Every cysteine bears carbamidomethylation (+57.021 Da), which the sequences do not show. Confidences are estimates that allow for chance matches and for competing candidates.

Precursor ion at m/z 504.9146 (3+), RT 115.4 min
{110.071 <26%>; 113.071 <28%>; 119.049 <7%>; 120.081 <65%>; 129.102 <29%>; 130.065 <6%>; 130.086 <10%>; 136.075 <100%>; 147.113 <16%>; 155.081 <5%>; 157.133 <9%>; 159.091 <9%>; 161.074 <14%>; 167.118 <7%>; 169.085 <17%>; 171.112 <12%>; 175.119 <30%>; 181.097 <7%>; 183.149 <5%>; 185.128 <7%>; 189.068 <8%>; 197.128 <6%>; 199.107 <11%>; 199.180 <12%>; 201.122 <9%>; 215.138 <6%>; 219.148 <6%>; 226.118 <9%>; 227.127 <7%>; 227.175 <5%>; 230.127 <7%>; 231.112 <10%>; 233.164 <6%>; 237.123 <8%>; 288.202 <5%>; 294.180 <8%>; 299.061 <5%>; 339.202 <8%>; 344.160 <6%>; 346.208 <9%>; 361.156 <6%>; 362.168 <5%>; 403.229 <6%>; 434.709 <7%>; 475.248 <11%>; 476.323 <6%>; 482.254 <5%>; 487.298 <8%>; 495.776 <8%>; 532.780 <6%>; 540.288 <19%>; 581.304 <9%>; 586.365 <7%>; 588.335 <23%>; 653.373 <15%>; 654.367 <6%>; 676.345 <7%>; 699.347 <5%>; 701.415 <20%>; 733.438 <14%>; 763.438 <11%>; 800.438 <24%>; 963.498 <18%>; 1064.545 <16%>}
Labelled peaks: y1 = 175.119 | y3 = 403.229 | y4 = 540.288 | y5 = 653.373 | y6 = 800.438 | y7 = 963.498 | y7^2+ = 482.254 | y8 = 1064.545 | y8^2+ = 532.780 | y9^2+ = 581.304 | b2 = 189.068 | a2 = 161.074 | internal-PT-CO = 171.112 | internal-PT-H2O = 181.097 | internal-PT = 199.107 | internal-YPT-H2O = 344.160 | internal-YPT = 362.168 | H immonium = 110.071 | F immonium = 120.081 | Y immonium = 136.075
Proposed sequence: GMYPTYFLHLDR
Confidence: high, 99%
Not ruled out: none
Mods: none
Monoisotopic mass: 1511.7231 Da
Precursor error: -0.8 ppm
Matched intensity: 49%
Bonds covered: 9 of 11
Source protein: Tubby protein (Tub, P50586)
Organism: Mus musculus
Precursor neutral mass: 1511.722 Da
Order not shown by the fragments: G1-M2, L10-D11

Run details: The biological material was derived from Mus musculus. Sample details: material: whole brain; genotype: microglia-specific Grb2 knockout (Cx3cr1-Cre Grb2 fl/fl); health: hydrocephalus. Proteolysis was carried out with trypsin. Tandem mass spectra were obtained on Q Exactive Plus by means of HCD fragmentation.